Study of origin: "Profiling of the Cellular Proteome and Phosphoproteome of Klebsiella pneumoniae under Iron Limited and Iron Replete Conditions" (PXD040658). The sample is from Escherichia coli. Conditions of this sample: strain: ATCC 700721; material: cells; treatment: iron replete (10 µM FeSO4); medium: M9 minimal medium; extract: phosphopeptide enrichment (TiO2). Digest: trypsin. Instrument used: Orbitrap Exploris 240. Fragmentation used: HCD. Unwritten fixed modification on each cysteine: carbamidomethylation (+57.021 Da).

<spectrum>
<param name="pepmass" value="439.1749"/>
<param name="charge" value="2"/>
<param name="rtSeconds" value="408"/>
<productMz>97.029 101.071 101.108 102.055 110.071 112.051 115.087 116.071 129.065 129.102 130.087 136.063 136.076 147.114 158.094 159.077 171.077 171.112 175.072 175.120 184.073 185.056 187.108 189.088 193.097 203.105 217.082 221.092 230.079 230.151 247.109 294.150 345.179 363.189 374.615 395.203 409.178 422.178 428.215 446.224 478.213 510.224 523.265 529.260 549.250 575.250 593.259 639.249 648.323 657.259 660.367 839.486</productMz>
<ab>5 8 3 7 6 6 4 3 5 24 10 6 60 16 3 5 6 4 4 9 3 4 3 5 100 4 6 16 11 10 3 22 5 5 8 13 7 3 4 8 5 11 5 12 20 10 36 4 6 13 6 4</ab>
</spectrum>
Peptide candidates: {"GYM[Oxidation]TDM[Oxidation]K": 0.99}
Modified residues: oxidation on M3 and oxidation on M6
Chemical formula: C35H56N8O14S2
Precursor error: -0.6 ppm
Intensity explained: 63%
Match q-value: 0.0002
From protein: Ketol-acid reductoisomerase (NADP(+)) (ilvC, P58256)
Species: Escherichia coli
Order not fixed by the main ion series: G1-Y2
Fragment matches: 147.114 is y1, 294.150 is y2, 409.178 is y3, 510.224 is y4, 657.259 is y5, 221.092 is b2, 129.102 is y1-H2O, 130.087 is y1-NH3, 230.151 is y2-CH4SO, 345.179 is y3-CH4SO, 446.224 is y4-CH4SO, 593.259 is y5-CH4SO, 639.249 is y5-H2O, 193.097 is a2, 189.088 is TD-CO internal, 217.082 is TD internal, 101.108 is immonium K, 136.076 is immonium Y
Another precursor seems to contribute: NDVADSEK (2+, m/z 439.20): 230.079 is b2, 363.189 is y3, 478.213 is y4, 549.250 is y5, 648.323 is y6